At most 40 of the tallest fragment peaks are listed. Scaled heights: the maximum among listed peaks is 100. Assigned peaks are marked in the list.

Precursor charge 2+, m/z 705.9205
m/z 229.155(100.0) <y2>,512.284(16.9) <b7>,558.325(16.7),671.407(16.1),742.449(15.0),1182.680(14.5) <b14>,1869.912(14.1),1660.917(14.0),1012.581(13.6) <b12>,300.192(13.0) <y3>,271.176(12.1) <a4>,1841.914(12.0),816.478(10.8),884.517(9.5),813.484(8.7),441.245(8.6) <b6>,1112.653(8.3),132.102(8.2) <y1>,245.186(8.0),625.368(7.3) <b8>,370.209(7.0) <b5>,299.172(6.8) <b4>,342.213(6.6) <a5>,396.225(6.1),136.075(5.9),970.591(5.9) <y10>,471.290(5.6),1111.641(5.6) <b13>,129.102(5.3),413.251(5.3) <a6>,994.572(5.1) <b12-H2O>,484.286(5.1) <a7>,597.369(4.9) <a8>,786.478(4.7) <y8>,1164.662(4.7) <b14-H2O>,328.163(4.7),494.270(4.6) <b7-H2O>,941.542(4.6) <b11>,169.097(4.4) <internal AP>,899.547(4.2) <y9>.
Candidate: AGGIAAAISKTAVAPI (99%)
Theoretical neutral mass: 1409.8242 Da
Source protein: ADP/ATP translocase 3 (SLC25A6, P12236)
Location: 14-29
Species: Homo sapiens
Precursor neutral mass: 1409.826 Da

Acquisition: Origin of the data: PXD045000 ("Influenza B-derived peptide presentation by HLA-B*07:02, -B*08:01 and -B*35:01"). The material is from Homo sapiens. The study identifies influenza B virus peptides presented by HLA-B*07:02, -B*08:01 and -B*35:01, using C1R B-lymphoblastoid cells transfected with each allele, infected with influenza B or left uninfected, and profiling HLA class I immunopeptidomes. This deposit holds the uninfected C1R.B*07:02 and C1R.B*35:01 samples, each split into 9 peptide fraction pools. Sample conditions: strain: C1R.B*07:02; material: B-lymphoblastoid cells; genotype: transfected with HLA-B*07:02; treatment: uninfected; extract: HLA class I peptides immunopurified with W6/32 antibody; fraction: pool 3. Protease treatment was omitted before the peptides were measured. Instrument = Q Exactive.